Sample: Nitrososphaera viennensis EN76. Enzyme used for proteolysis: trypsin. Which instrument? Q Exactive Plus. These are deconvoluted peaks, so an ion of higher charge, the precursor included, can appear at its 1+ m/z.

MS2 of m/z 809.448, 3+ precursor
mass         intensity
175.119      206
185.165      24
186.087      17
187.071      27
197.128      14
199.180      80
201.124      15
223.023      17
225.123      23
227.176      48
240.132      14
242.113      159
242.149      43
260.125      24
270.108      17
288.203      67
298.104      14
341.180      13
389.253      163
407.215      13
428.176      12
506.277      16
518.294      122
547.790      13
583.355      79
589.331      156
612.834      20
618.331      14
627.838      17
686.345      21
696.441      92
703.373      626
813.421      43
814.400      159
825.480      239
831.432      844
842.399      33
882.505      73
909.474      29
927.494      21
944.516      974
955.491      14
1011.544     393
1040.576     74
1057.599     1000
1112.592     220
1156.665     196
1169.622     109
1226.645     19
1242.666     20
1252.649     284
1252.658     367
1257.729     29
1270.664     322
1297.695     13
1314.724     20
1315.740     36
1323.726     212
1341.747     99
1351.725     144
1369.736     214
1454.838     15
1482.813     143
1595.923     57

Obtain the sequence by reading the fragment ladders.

Precursor at m/z 809.448 and 3+, hence neutral mass 2425.322 Da.

The y-ion series, read from the C-terminus, with a start of 19.018 (water plus a proton):
y1 175.119: +156.101 = R
y2 288.203: +113.084 = L/I
y3 389.253: +101.050 = T
y4 518.294: +129.041 = E
y5 589.331: +71.037 = A
y6 703.373: +114.042 = N
y7 831.432: +128.059 = Q
y8 944.516: +113.084 = L/I
y9 1057.599: +113.083 = L/I
y10 1156.665: +99.066 = V
MH+ minus the last y ion: 1269.66 = a gap of unknown composition

b ladder from the N-terminus, baseline proton = 1.007:
b2 227.176: +226.169 = perhaps L/I + L/I
b? 583.355: +356.179 = a gap of unknown composition
b? 696.441: +113.086 = L/I
b? 825.480: +129.039 = E
b? 882.505: +57.025 = G
b? 1011.544: +129.039 = E
b? 1112.592: +101.048 = T
b? 1169.622: +57.030 = G
b? 1270.664: +101.042 = T
b? 1369.736: +99.072 = V
b? 1482.813: +113.077 = L/I

Partial sequence: (226.169 Da)(356.179 Da)LEGETGTVLLQNAETLR. I and L are not distinguished.

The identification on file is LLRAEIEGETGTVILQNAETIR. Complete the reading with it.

- LL: calculated 226.168, observed 226.169
- RAE: calculated 356.181, observed 356.179
The whole peptide comes to 2425.318 Da, against 2425.322 measured.

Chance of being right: 0.99
Fragment annotation: y(9) (1057.599), y(8) (944.516), y(7) (831.432), y(6) (703.373), b(9) (1011.544), b(12)-H2O (1252.658), b(12) (1270.664), b(7) (825.480), b(10) (1112.592), b(13) (1369.736), y(1) (175.119), y(10) (1156.665), y(3) (389.253), internal-TGT-H2O (242.113), y(7)-NH3 (814.400), y(5) (589.331), b(13)-H2O (1351.725), b(14) (1482.813), y(4) (518.294), b(11) (1169.622), b(6) (696.441), a(2) (199.180), b(5) (583.355), y(9)-NH3 (1040.576), b(8) (882.505), y(2) (288.203), b(2) (227.176), y(7)-H2O (813.421), internal-LQ (242.149), internal-EG (187.071), internal-TGT (260.125), y(6)-NH3 (686.345), y(8)-NH3 (927.494), a(12) (1242.666), internal-NA (186.087), b(9)++ (506.277), internal-TV (201.124), y(7)-H2O++ (407.215), b(10)-H2O++ (547.790)